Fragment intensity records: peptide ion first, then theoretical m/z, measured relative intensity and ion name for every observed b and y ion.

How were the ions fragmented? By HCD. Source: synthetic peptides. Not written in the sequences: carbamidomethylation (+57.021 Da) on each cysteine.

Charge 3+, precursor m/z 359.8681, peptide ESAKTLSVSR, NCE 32
175.119 66 y1
181.113 1 y3^2+
217.082 1 b2
224.629 2 y4^2+
262.151 74 y2
361.219 46 y3
395.743 3 y7^2+
448.251 100 y4
561.336 14 y5
662.383 22 y6
790.478 3 y7

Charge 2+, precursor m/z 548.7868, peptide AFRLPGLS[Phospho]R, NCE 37
175.119 75 y1
219.113 51 b2
321.690 4 b6^2+
375.214 100 b3
488.298 48 b4
585.351 5 b5
642.372 64 b6
755.456 15 b7

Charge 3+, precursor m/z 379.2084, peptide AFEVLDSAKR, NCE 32
175.119 30 y1
219.113 17 b2
231.145 13 y4^2+
288.659 14 y5^2+
303.214 8 y2
345.201 35 y6^2+
348.155 3 b3
374.251 12 y3
394.735 13 y7^2+
459.256 5 y8^2+
461.283 74 y4
576.310 100 y5
689.394 80 y6
788.462 15 y7
917.505 2 y8

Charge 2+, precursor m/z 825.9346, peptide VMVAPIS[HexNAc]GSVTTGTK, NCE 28
147.113 1 y1
231.116 100 b2
305.182 3 y3
330.185 99 b3
401.222 38 b4
406.230 4 y4
498.274 4 b5
507.277 11 y5
606.346 5 y6
611.359 3 b6
625.827 4 y11^2+
661.346 2 y12^2+
693.378 5 y7
750.399 20 y8
901.470 2 b7
1040.511 4 y9
1153.595 1 y10
1250.647 32 y11
1321.685 6 y12
1420.753 2 y13

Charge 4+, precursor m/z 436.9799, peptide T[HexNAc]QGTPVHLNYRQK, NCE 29
147.113 4 y1
385.552 6 y9^3+
411.235 3 y6^2+
431.272 1 y3
479.764 25 y7^2+
529.299 3 y8^2+
577.825 63 y9^2+
594.336 4 y4
628.349 10 y10^2+
656.860 100 y11^2+
708.379 15 y5
720.889 5 y12^2+
821.463 13 y6
958.522 11 y7
1057.590 2 y8
1154.643 2 y9

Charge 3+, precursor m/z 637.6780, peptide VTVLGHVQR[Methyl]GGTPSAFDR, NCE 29
175.119 11 y1
201.123 24 b2
300.192 7 b3
346.672 5 y6^2+
413.276 3 b4
539.275 2 y10^2+
595.283 2 y5
603.305 12 y11^2+
607.356 3 b6
610.349 3 b12^2+
652.839 16 y12^2+
692.336 7 y6
721.368 26 y13^2+
749.879 100 y14^2+
806.421 64 y15^2+
855.955 42 y16^2+
868.958 4 b17^2+
906.479 13 y17^2+

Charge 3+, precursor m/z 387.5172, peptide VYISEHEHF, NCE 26
166.086 17 y1
263.139 8 b2
285.127 4 y4^2+
303.145 9 y2
349.648 2 y5^2+
393.164 22 y6^2+
432.188 5 y3
449.706 61 y7^2+
463.255 3 b4
531.238 44 y8^2+
569.247 12 y4
698.289 9 y5
785.321 100 y6
898.405 7 y7

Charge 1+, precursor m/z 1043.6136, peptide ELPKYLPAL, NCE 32
243.134 11 b2
300.192 30 y3
340.187 4 b3
413.276 14 y4
468.282 15 b4
631.345 86 b5
744.429 100 b6
801.487 35 y7
841.482 3 b7
912.519 3 b8